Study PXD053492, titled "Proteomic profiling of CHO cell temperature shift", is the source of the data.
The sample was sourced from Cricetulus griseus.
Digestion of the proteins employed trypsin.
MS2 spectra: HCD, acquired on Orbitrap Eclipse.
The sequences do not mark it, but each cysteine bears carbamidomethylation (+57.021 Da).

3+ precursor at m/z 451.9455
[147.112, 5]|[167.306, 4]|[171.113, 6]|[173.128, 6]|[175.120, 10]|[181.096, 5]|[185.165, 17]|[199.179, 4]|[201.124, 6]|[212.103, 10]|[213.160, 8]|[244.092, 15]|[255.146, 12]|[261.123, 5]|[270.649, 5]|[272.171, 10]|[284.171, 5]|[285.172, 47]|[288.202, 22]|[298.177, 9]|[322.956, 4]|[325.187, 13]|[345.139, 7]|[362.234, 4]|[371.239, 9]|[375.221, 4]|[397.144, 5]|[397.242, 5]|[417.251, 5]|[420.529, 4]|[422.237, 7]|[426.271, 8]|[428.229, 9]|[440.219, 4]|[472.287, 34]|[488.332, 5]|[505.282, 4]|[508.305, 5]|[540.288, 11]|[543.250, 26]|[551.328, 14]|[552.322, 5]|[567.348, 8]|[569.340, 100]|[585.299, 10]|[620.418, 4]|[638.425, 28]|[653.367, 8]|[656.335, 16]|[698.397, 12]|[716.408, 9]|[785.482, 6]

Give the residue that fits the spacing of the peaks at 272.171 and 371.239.
The match is valine (V): gap 99.068, residue mass 99.068.

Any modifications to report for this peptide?
No modifications to list.

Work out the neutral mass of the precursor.
Evaluating 3 × (m/z − 1.00728) gives 1352.815 Da.

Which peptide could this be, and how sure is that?
VLKPTVFPTVPR (0.99)

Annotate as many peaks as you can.
y5: 569.340
y5++: 285.172
y4: 472.287
b6: 638.425
a2: 185.165
y5-H2O: 551.328
y2-NH3: 255.146
y6-H2O: 698.397
y2: 272.171
y1: 175.120
y6: 716.408
internal PTV: 298.177
y3: 371.239
internal KPTV: 426.271
b2: 213.160
internal TV: 201.124
internal TV-CO: 173.128
b7: 785.482
b6-H2O: 620.418

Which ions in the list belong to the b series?
b2, b6 and b7.

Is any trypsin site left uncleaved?
No, none.